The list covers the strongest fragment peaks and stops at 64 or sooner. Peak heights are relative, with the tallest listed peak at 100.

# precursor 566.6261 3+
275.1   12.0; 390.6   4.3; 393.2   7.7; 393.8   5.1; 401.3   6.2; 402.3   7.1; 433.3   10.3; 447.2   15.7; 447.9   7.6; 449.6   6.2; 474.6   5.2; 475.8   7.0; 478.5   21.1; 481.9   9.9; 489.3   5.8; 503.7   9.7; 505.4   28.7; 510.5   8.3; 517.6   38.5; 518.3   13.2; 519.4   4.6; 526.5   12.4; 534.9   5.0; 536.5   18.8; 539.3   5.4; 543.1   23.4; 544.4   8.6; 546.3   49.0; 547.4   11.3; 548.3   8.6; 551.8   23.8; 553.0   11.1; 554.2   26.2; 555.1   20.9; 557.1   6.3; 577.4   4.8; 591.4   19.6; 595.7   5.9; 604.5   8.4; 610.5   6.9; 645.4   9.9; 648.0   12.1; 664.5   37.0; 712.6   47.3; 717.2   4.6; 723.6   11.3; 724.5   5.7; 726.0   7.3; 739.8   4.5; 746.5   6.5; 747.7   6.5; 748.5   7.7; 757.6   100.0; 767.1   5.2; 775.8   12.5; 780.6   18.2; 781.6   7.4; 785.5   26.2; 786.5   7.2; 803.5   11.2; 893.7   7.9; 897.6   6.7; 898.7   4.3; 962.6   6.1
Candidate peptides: unassigned

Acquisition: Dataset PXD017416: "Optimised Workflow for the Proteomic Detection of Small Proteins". The biological material was derived from Bacillus subtilis subsp. subtilis str. 168. Sample conditions: strain: 168 trp+; material: cells (intracellular proteins); extract: Lys-C digest; method: LTQ Orbitrap Elite, CID. Fragmented using CID. Fragment m/z values are accurate only to about 0.5.